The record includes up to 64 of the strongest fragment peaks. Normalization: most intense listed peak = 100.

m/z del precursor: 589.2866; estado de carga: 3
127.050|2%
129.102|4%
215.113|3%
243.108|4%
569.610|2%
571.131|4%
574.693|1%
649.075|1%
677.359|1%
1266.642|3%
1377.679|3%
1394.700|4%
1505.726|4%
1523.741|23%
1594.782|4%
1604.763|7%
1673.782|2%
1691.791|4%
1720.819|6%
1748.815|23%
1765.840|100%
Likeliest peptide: [Carbamidomethyl]-NAEQFKDQADKASTR [very weak]
What each peak is: a2 215.113 | b2 243.108 | y6 677.359 | y11 1266.642 | y12-NH3 1377.679 | y12 1394.700 | y13-H2O 1505.726 | y13 1523.741 | y14 1594.782 | precursor 1765.840

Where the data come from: In terms of species, the sample is from Mus musculus. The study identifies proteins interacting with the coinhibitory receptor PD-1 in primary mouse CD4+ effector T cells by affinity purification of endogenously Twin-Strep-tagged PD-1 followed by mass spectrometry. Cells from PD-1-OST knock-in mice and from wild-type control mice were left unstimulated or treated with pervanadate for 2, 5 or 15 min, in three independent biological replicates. Experimental condition: material: CD4+ effector T cells; extract: Strep-Tactin affinity purification of PD-1 complexes. Protease for the digest: trypsin. MS used: Orbitrap Fusion Lumos. Note that fragments of known charge are reported as if singly charged.